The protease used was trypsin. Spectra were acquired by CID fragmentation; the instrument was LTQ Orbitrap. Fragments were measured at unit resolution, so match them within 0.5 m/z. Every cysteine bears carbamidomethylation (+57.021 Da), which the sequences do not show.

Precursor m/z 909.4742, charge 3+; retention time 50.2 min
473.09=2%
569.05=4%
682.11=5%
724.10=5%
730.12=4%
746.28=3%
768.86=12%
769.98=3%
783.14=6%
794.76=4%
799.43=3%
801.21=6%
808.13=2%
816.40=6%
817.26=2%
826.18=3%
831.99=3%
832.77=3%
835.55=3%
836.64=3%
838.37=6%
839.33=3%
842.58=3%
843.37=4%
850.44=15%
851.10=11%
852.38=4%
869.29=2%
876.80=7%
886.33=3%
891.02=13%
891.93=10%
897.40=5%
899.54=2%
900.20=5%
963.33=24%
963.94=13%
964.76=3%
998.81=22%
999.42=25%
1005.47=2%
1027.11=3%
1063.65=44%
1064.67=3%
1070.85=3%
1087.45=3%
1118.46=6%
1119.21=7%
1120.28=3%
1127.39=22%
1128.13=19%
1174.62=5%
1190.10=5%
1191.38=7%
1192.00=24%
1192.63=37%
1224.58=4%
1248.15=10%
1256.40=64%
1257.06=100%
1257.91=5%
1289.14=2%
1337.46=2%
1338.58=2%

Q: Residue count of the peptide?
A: It contains 24 residues.

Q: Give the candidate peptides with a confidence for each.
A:
1. TLEEQEAIIYAQLGQLSDAYSKQK, almost certain, 99%

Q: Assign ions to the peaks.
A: 768.86 = y(14)++, 850.44 = y(15)++, 897.40 = b(8)-NH3+, 963.33 = y(17)++, 998.81 = y(18)++, 1063.65 = y(19)++, 1127.39 = y(20)++, 1192.00 = y(21)++, 1224.58 = y(11)+, 1257.06 = y(22)++

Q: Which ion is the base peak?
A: m/z 1257.06 is assigned as y(22)++, that is, the last 22 residues (EEQEAIIYAQLGQLSDAYSKQK), charge 2+.